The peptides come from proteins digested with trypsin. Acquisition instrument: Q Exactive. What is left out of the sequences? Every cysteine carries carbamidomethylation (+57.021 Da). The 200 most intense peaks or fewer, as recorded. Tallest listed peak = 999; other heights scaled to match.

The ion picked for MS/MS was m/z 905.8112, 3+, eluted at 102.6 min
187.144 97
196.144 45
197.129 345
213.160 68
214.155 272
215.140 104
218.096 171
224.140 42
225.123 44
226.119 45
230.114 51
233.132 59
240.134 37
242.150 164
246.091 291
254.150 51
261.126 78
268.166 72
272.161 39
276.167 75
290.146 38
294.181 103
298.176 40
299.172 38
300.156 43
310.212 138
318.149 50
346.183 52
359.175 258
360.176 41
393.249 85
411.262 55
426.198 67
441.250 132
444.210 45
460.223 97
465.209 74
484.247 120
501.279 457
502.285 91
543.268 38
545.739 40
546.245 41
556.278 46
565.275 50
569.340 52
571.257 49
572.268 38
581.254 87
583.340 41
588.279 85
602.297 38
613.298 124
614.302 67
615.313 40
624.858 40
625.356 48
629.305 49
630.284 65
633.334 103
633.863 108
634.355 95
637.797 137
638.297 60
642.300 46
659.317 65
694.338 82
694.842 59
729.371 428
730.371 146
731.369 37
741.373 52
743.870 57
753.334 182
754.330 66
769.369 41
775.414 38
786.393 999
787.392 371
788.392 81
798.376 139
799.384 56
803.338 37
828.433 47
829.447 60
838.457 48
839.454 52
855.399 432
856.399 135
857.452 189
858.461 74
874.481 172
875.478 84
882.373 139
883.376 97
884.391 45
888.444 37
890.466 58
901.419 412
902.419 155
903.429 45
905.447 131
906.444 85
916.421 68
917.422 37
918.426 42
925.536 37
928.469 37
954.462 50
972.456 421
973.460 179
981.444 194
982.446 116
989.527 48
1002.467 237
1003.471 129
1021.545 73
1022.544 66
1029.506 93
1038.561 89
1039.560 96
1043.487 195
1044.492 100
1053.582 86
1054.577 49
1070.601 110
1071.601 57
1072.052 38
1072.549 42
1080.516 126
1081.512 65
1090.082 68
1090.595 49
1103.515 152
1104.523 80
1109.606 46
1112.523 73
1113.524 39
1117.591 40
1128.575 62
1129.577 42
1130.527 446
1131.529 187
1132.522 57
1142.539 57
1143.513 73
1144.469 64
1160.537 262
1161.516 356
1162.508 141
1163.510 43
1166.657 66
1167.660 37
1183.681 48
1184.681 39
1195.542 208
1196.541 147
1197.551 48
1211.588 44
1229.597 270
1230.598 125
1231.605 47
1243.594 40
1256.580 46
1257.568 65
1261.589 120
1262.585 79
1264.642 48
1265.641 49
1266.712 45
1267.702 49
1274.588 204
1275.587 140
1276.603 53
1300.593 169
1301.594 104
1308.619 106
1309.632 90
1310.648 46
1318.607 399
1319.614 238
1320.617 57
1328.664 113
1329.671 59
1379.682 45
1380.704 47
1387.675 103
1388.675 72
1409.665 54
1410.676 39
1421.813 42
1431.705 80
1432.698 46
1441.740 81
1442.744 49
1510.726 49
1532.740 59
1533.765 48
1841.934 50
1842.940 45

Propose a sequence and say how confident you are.
QLGGSGFKVPVLTLGTGTFGGQGDFFK
Posterior probability: 99%
Alternatives: nothing close

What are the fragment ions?
214.155 -> a2 | 224.140 -> b2-H2O | 225.123 -> b2-NH3 | 242.150 -> b2 | 254.150 -> internal TLG-H2O | 272.161 -> internal TLG | 294.181 -> y2 | 299.172 -> b3 | 310.212 -> internal PVL | 411.262 -> internal PVLT | 426.198 -> b5-NH3 | 441.250 -> y3 | 556.278 -> y4 | 583.340 -> b12-H2O++ | 613.298 -> y5 | 614.302 -> y5 13C | 629.305 -> b7-H2O | 630.284 -> b7-NH3 | 633.863 -> b13-H2O++ | 634.355 -> b13-NH3++ | 775.414 -> b8 | 798.376 -> y7 | 799.384 -> y7 13C | 855.399 -> y8 | 856.399 -> y8 13C | 857.452 -> b9-NH3 | 858.461 -> b9-NH3 13C | 874.481 -> b9 | 875.478 -> b9 13C | 1002.467 -> y9 | 1003.471 -> y9 13C | 1053.582 -> b11-NH3 | 1054.577 -> b11-NH3 13C | 1070.601 -> b11 | 1071.601 -> b11 13C | 1103.515 -> y10 | 1104.523 -> y10 13C | 1143.513 -> y11-NH3 | 1160.537 -> y11 | 1166.657 -> b12-NH3 | 1167.660 -> b12-NH3 13C | 1183.681 -> b12 | 1184.681 -> b12 13C | 1261.589 -> y12 | 1262.585 -> y12 13C | 1266.712 -> b13-H2O | 1267.702 -> b13-NH3 | 1300.593 -> y13-H2O | 1301.594 -> y13-H2O 13C | 1318.607 -> y13 | 1319.614 -> y13 13C | 1320.617 -> y13 13C2 | 1532.740 -> y15 | 1841.934 -> y18 | 1842.940 -> y18 13C

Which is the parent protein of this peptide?
Oxidoreductase, aldo/keto reductase family (MXAN_7043, Q1CWR7), residues 7 to 33.